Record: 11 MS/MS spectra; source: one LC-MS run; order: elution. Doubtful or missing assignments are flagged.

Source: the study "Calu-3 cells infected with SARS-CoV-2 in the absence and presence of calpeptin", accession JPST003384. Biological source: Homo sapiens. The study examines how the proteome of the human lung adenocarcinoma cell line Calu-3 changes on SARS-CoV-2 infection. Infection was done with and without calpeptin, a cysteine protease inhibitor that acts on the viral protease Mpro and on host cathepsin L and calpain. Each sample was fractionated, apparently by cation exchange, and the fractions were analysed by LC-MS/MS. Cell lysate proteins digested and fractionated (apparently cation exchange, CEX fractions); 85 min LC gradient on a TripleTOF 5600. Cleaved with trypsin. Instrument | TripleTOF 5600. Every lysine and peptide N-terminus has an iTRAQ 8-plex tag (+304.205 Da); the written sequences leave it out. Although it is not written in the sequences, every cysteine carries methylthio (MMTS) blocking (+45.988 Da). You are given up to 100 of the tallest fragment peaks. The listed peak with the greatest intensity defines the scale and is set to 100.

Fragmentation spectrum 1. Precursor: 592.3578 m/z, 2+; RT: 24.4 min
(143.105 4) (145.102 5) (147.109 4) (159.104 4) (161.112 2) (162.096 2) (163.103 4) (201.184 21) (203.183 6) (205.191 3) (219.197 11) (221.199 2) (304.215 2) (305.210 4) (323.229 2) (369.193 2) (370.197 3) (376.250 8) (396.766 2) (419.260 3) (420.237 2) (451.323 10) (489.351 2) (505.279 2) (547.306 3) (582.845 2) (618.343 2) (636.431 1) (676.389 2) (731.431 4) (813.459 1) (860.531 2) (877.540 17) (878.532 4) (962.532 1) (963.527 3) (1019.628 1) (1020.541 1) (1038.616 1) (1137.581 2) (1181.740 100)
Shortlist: unidentified
Observed mass: 1182.701 Da

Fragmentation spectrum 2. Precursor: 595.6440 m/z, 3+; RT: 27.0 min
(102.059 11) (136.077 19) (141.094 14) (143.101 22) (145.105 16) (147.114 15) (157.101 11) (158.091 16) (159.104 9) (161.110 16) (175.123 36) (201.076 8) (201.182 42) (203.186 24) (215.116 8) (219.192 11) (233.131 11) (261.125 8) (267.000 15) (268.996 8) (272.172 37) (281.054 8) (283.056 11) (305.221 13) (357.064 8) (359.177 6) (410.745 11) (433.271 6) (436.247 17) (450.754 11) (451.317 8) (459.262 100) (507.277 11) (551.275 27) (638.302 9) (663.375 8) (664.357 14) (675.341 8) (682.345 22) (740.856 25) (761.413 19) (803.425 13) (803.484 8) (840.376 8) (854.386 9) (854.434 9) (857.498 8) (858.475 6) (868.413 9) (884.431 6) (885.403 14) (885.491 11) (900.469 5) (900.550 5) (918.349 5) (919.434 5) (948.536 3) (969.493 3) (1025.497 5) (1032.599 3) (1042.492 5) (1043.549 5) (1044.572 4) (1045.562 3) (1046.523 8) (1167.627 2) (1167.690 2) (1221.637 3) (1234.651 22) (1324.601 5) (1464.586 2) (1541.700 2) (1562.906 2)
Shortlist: no confident match
Observed mass: 1783.910 Da

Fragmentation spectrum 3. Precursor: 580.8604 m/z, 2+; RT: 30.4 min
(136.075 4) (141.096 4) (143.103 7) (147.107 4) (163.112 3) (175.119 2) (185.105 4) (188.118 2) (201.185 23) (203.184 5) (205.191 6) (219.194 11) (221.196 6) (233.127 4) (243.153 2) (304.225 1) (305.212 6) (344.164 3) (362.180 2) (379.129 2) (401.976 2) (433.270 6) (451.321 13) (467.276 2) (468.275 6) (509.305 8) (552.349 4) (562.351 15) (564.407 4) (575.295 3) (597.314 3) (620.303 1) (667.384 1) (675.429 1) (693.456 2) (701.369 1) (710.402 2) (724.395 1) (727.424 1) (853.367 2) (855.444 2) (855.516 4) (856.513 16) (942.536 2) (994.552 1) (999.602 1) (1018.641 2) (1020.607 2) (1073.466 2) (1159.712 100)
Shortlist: none found
Observed mass: 1159.706 Da

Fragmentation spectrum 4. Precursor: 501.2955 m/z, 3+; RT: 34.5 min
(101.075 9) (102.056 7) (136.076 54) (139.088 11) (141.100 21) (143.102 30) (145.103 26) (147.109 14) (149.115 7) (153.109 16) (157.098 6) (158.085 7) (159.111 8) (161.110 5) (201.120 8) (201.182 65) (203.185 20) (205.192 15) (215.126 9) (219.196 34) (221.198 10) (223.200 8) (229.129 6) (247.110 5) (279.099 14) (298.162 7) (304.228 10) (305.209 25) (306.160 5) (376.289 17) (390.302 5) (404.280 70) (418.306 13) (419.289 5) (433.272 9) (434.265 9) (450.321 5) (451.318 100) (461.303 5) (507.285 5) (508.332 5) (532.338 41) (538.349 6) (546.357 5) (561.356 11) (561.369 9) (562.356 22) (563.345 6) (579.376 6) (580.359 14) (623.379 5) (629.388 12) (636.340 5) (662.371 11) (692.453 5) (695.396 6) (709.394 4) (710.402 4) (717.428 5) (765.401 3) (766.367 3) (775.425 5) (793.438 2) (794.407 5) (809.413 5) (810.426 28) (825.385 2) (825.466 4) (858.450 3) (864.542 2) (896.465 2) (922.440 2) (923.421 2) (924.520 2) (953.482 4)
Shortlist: {"VQYDLQK": "85%", "anything else": "15%"}
Precursor mass error: -7.6 ppm; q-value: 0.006; Protein's organism: Homo sapiens; Observed mass: 1500.865 Da; Stretches of unproven order: none
Matched peaks: 136.076 (imm(Y)), 305.209 (intact tag), 376.289 (a1), 404.280 (b1), 451.318 (y1), 532.338 (b2), 562.356 (y2-17), 579.376 (y2), 692.453 (y3), 695.396 (b3), 810.426 (b4)

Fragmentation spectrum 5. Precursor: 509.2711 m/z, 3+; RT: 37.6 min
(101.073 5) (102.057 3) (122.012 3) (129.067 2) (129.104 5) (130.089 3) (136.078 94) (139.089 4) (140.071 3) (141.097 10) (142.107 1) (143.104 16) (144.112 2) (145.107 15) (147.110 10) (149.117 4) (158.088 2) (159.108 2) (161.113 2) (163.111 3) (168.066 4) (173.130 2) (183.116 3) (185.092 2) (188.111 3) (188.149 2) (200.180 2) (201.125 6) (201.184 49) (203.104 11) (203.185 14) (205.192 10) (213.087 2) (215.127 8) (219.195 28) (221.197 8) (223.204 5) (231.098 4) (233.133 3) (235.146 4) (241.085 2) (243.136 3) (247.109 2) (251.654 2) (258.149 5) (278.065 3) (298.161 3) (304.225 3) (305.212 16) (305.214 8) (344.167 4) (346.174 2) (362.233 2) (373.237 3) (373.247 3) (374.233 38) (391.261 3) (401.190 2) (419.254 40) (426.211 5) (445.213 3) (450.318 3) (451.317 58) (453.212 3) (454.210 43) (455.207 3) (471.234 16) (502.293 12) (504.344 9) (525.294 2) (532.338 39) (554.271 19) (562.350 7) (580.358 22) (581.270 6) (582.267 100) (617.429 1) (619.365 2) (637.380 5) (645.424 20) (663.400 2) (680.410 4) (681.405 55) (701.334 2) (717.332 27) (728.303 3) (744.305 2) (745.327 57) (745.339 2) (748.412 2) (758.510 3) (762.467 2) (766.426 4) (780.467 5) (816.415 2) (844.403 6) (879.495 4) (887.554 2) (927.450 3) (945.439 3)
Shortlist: no reliable match
Observed mass: 1524.791 Da

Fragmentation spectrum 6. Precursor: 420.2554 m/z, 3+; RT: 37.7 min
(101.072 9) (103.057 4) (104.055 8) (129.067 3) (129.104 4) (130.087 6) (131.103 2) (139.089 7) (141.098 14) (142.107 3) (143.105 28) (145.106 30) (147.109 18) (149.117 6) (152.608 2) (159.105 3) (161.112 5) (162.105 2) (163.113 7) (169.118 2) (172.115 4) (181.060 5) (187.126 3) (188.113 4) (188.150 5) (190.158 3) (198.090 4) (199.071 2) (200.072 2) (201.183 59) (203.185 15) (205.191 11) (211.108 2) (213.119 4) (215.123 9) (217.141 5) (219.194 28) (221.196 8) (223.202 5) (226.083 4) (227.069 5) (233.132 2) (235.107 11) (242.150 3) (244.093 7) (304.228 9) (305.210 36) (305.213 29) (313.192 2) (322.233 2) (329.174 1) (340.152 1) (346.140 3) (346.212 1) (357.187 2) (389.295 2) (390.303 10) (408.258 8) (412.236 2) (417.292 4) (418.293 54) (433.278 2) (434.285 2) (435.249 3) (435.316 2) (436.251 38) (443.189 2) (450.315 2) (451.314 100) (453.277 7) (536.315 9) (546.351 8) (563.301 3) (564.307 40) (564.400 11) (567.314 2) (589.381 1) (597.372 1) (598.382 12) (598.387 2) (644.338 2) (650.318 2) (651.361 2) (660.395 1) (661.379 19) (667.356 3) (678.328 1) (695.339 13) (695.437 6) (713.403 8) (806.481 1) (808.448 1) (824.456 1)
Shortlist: no reliable match
Observed mass: 1257.744 Da

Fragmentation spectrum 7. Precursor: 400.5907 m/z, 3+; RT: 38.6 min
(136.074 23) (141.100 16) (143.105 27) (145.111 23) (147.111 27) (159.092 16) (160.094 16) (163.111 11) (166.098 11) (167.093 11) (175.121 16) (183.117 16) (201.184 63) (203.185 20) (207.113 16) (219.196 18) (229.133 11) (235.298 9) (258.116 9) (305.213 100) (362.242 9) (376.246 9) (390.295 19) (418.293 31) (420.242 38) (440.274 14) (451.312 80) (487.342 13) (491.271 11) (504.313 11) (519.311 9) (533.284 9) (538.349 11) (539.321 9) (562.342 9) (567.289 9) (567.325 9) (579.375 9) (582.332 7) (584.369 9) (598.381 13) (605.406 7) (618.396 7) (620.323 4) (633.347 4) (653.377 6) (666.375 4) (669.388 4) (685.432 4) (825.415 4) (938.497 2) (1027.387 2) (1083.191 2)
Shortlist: no confident match
Observed mass: 1198.750 Da

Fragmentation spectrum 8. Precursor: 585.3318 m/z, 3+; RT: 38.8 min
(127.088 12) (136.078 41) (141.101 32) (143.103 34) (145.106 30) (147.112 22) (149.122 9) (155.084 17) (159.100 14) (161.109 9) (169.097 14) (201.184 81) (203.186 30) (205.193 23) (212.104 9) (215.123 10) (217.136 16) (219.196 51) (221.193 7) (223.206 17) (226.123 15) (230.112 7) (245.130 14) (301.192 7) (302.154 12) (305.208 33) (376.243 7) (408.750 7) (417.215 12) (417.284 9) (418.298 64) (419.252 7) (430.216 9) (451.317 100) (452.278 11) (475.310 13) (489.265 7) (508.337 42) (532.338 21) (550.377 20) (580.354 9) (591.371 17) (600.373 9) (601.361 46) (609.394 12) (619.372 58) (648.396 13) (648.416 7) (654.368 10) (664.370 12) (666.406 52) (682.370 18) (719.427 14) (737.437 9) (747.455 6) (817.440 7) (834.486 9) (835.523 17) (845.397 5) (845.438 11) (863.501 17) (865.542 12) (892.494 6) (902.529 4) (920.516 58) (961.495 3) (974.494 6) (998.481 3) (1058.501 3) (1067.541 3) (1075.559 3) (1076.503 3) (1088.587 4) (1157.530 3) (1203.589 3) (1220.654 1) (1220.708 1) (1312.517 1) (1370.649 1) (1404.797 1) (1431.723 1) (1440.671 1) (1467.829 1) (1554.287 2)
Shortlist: no confident match
Observed mass: 1752.974 Da

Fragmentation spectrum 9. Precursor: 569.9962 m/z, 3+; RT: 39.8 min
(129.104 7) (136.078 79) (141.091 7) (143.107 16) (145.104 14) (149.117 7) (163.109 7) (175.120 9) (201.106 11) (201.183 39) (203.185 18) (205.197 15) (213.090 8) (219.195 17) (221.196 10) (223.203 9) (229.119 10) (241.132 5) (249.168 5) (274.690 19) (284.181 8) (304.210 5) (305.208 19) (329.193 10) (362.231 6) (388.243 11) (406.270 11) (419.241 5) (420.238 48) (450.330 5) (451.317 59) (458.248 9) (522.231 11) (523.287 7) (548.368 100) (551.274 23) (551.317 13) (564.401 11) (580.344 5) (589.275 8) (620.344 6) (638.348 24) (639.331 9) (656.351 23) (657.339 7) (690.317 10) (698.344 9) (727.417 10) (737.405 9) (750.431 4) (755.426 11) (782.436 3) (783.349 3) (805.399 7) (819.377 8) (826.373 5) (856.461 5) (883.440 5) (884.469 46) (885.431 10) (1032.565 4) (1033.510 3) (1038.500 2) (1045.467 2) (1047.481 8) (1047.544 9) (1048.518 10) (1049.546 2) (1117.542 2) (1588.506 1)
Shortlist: {"TYSVEYLPK": "85%", "anything else": "15%"}
Precursor mass error: -2.1 ppm; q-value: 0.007; Protein's organism: Homo sapiens; Observed mass: 1706.967 Da; Stretches of unproven order: T1-S3
Matched peaks: 136.078 (imm(Y)), 229.119 (internal VE), 274.690 (y2^2), 451.317 (y1), 548.368 (y2), 551.317 (b2-18), 638.348 (b3-18), 656.351 (b3), 737.405 (b4-18), 755.426 (b4), 884.469 (b5), 1047.544 (b6)

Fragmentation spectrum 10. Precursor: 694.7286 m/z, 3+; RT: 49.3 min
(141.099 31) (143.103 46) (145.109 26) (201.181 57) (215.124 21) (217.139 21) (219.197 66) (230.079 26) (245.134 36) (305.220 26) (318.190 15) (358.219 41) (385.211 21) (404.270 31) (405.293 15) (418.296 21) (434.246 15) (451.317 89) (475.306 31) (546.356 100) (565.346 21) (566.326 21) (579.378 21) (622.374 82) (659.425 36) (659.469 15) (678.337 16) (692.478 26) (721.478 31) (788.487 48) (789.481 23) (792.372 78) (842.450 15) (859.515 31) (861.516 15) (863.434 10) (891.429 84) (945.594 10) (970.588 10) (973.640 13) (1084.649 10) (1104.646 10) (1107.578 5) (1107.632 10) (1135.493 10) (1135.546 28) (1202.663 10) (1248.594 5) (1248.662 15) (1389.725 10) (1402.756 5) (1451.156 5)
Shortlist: {"EDENVPFLLVGNK": "70%", "anything else": "30%"}
Observed mass: 2081.164 Da
Matched peaks: 451.317 (y1), 622.374 (y3), 678.337 (b3), 792.372 (b4), 863.434 (a5), 891.429 (b5), 1135.546 (b7), 1248.662 (b8)

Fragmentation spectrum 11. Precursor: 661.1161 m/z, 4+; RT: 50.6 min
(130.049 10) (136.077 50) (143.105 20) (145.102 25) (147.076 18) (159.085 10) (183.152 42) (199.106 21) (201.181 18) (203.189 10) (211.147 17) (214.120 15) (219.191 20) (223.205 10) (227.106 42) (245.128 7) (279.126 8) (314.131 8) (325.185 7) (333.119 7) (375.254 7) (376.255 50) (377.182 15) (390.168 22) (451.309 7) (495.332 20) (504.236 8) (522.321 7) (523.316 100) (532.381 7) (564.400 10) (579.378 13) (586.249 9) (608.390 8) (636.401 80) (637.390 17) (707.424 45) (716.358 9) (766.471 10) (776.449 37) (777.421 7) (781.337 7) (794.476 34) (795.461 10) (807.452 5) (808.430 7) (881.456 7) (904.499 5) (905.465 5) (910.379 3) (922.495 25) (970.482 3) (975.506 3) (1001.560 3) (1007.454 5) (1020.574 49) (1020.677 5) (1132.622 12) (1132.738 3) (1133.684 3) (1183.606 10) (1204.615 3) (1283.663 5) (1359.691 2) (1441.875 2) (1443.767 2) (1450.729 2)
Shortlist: not identified
Observed mass: 2640.435 Da